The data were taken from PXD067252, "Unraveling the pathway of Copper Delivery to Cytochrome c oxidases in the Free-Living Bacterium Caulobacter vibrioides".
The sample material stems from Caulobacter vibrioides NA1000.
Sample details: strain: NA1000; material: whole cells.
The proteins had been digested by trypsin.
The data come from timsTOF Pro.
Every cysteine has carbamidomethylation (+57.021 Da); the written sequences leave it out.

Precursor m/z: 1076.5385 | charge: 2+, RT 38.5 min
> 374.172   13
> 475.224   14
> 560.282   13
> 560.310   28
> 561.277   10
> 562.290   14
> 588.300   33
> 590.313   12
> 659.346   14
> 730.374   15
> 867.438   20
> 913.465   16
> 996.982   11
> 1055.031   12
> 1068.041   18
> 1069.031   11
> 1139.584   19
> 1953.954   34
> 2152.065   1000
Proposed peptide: TPEFLPLSDDAVHAVSGPSGR
Probability: 90%
Competing matches: nothing close
Chemical formula: C94H146N26O32 | Calculated monoisotopic mass: 2151.0596 Da | Precursor error: +1.3 ppm | Matched intensity: 87% | Protein: PhoH-like protein (phoH, A0A0H3C556) | Residues: 4-24 | Organism: Caulobacter vibrioides | Observed mass: 2151.062 Da
Peak identities:
ion	m/z
b4+	475.224
y6+	560.282
b5+	588.300
y7+	659.346
y8+	730.374
y9+	867.438
y19+	1953.954
parent+	2152.065